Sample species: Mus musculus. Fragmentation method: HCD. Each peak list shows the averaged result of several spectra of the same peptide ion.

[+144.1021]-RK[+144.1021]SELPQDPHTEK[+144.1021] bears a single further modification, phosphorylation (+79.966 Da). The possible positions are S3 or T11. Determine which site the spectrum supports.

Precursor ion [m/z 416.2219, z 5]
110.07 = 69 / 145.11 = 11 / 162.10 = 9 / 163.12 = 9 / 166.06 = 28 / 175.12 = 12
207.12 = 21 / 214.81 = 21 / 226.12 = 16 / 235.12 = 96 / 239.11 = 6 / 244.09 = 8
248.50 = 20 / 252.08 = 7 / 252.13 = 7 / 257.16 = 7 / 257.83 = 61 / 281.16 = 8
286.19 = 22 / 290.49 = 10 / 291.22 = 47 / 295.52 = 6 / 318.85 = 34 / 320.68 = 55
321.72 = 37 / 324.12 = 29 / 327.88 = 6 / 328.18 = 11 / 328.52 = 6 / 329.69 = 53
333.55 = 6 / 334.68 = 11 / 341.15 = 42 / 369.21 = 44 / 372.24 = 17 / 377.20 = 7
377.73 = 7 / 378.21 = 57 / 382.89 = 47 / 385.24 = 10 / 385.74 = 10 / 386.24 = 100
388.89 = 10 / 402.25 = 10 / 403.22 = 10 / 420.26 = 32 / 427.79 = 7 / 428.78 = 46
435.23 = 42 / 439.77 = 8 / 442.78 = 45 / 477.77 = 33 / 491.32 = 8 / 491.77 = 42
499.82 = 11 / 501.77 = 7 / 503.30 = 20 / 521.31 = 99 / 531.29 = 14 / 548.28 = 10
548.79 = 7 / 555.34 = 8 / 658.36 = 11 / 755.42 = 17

S3 bears the modification, and the peptide is [+144.1021]-RK[+144.1021]S[+79.9663]ELPQDPHTEK[+144.1021]. A modification at S3 accounts for y4++ at 329.69, y5++ at 378.21 and y3+ at 521.31, whereas one at T11 does not.

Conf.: 99%
What each peak is:
m/z 110.07: imm(H)
m/z 145.11: intact tag
m/z 207.12: int. PH-CO
m/z 226.12: int. PQ
m/z 235.12: int. PH
m/z 239.11: int. HT
m/z 244.09: int. QD
m/z 290.49: b4+++
m/z 291.22: y1+
m/z 320.68: y4-H2O++
m/z 321.72: b3-H3PO4++
m/z 328.18: b5+++
m/z 328.52: b5+++ isotope
m/z 329.69: y4++
m/z 341.15: int. PQD
m/z 369.21: y5-H2O++
m/z 378.21: y5++
m/z 386.24: b4-H3PO4++
m/z 402.25: y2-H2O+
m/z 403.22: b7+++
m/z 420.26: y2+
m/z 435.23: b4++
m/z 442.78: b5-H3PO4++
m/z 491.32: b6-H3PO4++
m/z 491.77: b5++
m/z 503.30: y3-H2O+
m/z 521.31: y3+
m/z 531.29: b6-H2O++
m/z 548.28: y8++
m/z 555.34: b7-H3PO4++
m/z 658.36: y4+
m/z 755.42: y5+